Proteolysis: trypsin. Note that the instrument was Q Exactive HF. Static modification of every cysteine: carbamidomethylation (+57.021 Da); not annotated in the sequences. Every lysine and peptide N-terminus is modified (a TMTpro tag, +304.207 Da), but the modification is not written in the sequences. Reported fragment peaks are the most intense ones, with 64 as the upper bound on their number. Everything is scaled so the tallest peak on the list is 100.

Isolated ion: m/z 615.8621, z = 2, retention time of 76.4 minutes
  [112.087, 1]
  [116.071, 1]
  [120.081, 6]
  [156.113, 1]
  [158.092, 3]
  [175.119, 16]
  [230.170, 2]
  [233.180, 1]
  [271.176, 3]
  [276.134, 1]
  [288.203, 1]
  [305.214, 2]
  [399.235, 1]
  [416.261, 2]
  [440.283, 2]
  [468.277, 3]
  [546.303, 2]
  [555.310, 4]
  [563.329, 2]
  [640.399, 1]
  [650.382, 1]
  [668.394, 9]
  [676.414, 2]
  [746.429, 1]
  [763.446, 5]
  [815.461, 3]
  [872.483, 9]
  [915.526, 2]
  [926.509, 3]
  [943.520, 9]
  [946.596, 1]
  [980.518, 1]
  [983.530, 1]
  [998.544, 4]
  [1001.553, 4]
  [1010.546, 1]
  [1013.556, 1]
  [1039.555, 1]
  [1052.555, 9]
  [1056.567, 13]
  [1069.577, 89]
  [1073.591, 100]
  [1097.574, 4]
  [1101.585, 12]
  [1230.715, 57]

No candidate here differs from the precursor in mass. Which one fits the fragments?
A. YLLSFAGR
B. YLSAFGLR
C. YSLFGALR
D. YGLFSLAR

C - YSLFGALR. b and y ions that find a matching peak: 3 for A, 7 for B, 12 for C and 4 for D.

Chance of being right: 99%
Fragment ions: 112.087 -> imm R-NH3; 120.081 -> imm F; 158.092 -> y1-NH3; 175.119 -> y1; 271.176 -> y2-NH3; 276.134 -> internal FGA; 288.203 -> y2; 305.214 -> tag ion; 399.235 -> y4-NH3; 416.261 -> y4; 440.283 -> a1; 468.277 -> b1; 546.303 -> y5-NH3; 555.310 -> b2; 563.329 -> y5; 640.399 -> a3; 650.382 -> b3-H2O; 668.394 -> b3; 676.414 -> y6; 763.446 -> y7; 815.461 -> b4; 872.483 -> b5; 915.526 -> a6; 943.520 -> b6; 1230.715 -> parent